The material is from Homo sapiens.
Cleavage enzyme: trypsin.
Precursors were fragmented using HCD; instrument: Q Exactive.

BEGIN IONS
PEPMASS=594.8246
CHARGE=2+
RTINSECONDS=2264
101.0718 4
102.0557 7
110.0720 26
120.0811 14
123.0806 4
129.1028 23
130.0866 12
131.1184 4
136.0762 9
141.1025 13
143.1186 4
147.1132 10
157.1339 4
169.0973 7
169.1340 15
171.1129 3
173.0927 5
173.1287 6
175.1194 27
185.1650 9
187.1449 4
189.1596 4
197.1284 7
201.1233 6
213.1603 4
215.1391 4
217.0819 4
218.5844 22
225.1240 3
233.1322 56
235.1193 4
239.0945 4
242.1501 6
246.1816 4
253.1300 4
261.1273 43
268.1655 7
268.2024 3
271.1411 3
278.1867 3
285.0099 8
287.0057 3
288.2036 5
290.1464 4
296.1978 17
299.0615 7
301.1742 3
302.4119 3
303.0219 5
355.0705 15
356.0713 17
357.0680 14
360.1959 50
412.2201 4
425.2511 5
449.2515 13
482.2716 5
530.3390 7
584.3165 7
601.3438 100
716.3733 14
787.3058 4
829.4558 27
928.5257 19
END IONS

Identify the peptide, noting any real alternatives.
M[+15.9949]LVLDPSK[+114.0429]R
Assignment confidence: 99%
Other contenders: none

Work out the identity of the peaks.
601.3438 y4, 233.1322 a2, 360.1959 b3, 261.1273 b2, 829.4558 y6, 175.1194 y1, 928.5257 y7, 296.1978 b3-CH4SO, 716.3733 y5, 185.1650 internal-LV-CO, 197.1284 b2-CH4SO, 584.3165 y4-NH3, 213.1603 internal-LV, 301.1742 y4^2+

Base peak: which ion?
The peak at m/z 601.3438 is assigned to y4, which represents the last 4 residues (PSKR), charge 1+.